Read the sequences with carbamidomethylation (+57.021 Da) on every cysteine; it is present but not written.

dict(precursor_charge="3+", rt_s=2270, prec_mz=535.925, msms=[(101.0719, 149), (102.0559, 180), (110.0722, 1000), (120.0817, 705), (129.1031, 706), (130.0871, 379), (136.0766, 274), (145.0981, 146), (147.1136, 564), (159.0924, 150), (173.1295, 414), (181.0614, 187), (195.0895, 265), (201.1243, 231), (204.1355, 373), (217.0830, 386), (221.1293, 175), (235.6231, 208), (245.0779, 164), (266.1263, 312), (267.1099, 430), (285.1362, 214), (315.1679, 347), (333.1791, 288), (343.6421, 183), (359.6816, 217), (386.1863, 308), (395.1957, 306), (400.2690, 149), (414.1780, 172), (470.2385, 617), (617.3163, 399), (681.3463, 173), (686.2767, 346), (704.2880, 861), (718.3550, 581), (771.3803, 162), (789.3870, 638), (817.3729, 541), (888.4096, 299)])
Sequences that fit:
1. DEDRTSLATFHEGK	confident, 99%
Modified residues: none
Theoretical neutral mass: 1604.7431 Da
Intensity explained: 84%
Bond coverage: 8 of 13
Taxon: Homo sapiens
Observed mass: 1604.753 Da
Peak labels:
mz,ion
147.1136,y1
204.1355,y2
333.1791,y3
470.2385,y4
235.6231,y4^2
718.3550,y6
359.6816,y6^2
789.3870,y7
395.1957,y7^2
681.3463,y12^2
245.0779,b2
704.2880,b6
817.3729,b7
888.4096,b8
129.1031,y1-H2O
130.0871,y1-NH3
315.1679,y3-H2O
771.3803,y7-H2O
686.2767,b6-H2O
343.6421,b6-H2O^2
217.0830,a2
173.1295,internal-SL-CO
201.1243,internal-SL
267.1099,internal-HE
285.1362,internal-FH
386.1863,internal-TFH
414.1780,internal-FHE
102.0559,immonium E
110.0722,immonium H
120.0817,immonium F

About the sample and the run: Origin (species): Homo sapiens. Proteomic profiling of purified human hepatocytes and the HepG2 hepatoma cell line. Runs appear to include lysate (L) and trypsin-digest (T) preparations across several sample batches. Conditions of this sample: method: Q Exactive, LC-MS/MS. Digestion was done with trypsin. MS2 fragmentation method: HCD.